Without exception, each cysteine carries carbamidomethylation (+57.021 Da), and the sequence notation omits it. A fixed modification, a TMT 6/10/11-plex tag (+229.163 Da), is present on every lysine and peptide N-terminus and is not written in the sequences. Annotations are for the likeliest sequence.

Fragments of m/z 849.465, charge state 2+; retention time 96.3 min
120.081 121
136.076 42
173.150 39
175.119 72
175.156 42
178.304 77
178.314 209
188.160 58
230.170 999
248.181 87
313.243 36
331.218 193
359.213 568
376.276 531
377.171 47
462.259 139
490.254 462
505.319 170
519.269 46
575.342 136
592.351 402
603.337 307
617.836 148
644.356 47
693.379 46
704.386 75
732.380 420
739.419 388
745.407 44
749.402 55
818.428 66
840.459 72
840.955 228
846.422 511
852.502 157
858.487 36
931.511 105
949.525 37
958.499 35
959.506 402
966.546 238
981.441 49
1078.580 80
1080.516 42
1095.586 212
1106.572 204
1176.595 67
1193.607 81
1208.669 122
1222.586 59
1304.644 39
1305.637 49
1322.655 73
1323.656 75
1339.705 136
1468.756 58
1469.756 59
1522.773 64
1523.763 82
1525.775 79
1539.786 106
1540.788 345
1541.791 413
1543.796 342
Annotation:
ion	m/z
y(1) +K	376.276
y(2) +E	505.319
y(3) +S	592.351
y(4) +F	739.419
y(5) +L	852.502
y(6) +N	966.546
y(7) +E	1095.586
y(8) +L	1208.669
y(9) +M	1339.705
b(1) +E	359.213
b(2) +M	490.254
b(3) +L	603.337
b(4) +E	732.380
b(5) +N	846.422
b(6) +L	959.506
b(7) +F	1106.572
b(8) +S	1193.607
b(9) +E	1322.655
y(6)-NH3	949.525
b(9)-H2O	1304.644
a(1)	331.218
a(2)	462.259
a(3)	575.342
a(4)	704.386
a(5)	818.428
a(6)	931.511
a(7)	1078.580
parent-H2O 2+	840.459
parent-NH3 2+	840.955
imm F	120.081
tag ion	230.170
b(9)-H2O iso1	1305.637
b(9) iso1	1323.656
Ranking:
* EMLENLFSEK	high
Chemical formula: C70[13C]8H126N14[15N]2O23S | Share of listed intensity explained: 73% | Bonds covered: 9 of 9 | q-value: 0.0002 | Order not fixed by the main ion series: none

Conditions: Sample from Arabidopsis thaliana. Conditions of this sample: strain: Col-4; material: seedlings; genotype: wild type; medium: half-strength Murashige and Skoog, 1% sucrose, agar; fraction: 5. Digest: trypsin. Acquisition details: instrument Orbitrap Fusion Lumos, fragmentation HCD.